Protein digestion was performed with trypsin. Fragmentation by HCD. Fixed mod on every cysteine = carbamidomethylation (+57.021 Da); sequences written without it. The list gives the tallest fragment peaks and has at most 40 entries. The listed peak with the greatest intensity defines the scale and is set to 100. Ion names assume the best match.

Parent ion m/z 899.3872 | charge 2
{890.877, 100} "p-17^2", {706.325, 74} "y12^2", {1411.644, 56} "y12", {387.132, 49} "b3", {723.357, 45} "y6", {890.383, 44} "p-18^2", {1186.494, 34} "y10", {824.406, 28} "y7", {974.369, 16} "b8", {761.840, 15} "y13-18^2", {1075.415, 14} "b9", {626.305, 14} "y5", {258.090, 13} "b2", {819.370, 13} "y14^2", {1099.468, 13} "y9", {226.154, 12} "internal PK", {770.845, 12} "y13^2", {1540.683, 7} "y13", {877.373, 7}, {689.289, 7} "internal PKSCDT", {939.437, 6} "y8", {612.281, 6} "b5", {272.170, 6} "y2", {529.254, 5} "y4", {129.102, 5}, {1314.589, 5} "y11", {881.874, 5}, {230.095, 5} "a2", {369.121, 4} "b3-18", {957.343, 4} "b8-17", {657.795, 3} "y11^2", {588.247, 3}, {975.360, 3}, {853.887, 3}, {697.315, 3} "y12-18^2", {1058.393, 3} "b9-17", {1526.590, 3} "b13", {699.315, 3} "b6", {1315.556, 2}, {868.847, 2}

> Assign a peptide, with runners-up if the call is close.
#1 CPEPKSCDTPPPCPR: firm, 99%